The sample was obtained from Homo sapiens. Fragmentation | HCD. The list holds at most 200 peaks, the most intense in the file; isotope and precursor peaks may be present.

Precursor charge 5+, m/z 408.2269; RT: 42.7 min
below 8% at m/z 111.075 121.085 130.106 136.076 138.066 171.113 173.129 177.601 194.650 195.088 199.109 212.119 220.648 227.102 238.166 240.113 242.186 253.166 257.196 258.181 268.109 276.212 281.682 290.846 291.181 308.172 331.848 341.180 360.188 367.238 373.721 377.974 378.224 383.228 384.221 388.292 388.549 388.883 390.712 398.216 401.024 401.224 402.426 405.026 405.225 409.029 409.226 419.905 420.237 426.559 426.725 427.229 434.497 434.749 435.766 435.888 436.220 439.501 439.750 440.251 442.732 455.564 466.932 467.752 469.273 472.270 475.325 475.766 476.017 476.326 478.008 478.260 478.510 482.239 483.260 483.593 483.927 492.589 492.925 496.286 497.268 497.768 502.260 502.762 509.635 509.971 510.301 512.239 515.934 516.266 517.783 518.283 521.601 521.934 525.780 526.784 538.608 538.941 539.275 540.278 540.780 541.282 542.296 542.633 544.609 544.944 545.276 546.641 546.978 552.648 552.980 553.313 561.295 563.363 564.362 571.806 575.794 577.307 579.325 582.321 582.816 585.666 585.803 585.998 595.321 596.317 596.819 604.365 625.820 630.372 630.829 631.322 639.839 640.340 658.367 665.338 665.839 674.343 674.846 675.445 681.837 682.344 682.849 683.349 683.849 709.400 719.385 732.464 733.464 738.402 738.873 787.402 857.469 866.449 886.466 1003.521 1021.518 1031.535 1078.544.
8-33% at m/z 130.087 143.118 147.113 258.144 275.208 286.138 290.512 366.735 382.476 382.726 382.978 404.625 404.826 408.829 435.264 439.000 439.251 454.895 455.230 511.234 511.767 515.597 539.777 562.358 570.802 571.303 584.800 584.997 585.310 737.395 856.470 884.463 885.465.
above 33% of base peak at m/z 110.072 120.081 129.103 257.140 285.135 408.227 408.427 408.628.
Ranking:
1. HFPEIRPGSFHGLSSLKK: almost certain
Mods: none | Molecular formula: C94H145N27O24 | Error: +1.2 ppm | Intensity explained: 64% | Source protein: Leucine-rich repeat-containing protein 4 (LRRC4, Q9HBW1) | Location: 229-246 | Taxon: Homo sapiens
Interpreted peaks:
imm. H	110.072
imm. H M+1	111.075
imm. F	120.081
imm. F M+1	121.085
y1-H2O	129.103
y1-NH3	130.087
y1-H2O M+1	130.106
int GL-CO	143.118
y1	147.113
int GL	171.113
y3 2+	194.650
int HG	195.088
int PE-CO	199.109
int PE	227.102
y4 2+	238.166
int LK	242.186
a2	257.140
y2-H2O	257.196
int GLS	258.144
y2-NH3	258.181
y2	275.208
y2 M+1	276.212
y5 2+	281.682
b2	285.135
b2 M+1	286.138
y8 3+	290.512
y8 3+ M+1	290.846
y8 3+ M+2	291.181
int HGL	308.172
b9 3+	341.180
y7 2+	366.735
y7 2+ M+1	367.238
y3	388.292
b6 2+	390.712
int RPGS	398.216
precursor-H2O 5+	404.625
precursor-NH3 5+	404.826
precursor-NH3 5+ M+1	405.026
precursor-NH3 5+ M+2	405.225
precursor 5+	408.227
precursor 5+ M+1	408.427
precursor 5+ M+2	408.628
precursor 5+ M+3	408.829
y12 3+	419.905
y12 3+ M+1	420.237
y8 2+	435.264
y8 2+ M+1	435.766
b11 3+	435.888
b11 3+ M+1	436.220
b12 3+	454.895
b12 3+ M+1	455.230
b12 3+ M+2	455.564
b8 2+	467.752
y4	475.325
y4 M+1	476.326
b13 3+	492.589
b13 3+ M+1	492.925
int PEIR	496.286
b9-H2O 2+	502.260
b9-H2O 2+ M+1	502.762
y14 3+	509.635
y14 3+ M+1	509.971
y14 3+ M+2	510.301
b4	511.234
b4 M+1	512.239
b14 3+	521.601
b14 3+ M+1	521.934
y15 3+	552.648
y15 3+ M+1	552.980
y15 3+ M+2	553.313
y5	562.358
y5 M+1	563.363
y5 M+2	564.362
b10-H2O 2+	575.794
b10 2+	584.800
y16 3+	584.997
y6	675.445
b12 2+	681.837
b12 2+ M+1	682.344
b12 2+ M+2	682.849
b12 2+ M+3	683.349
y7	732.464
y7 M+1	733.464
b9-H2O	1003.521
b9	1021.518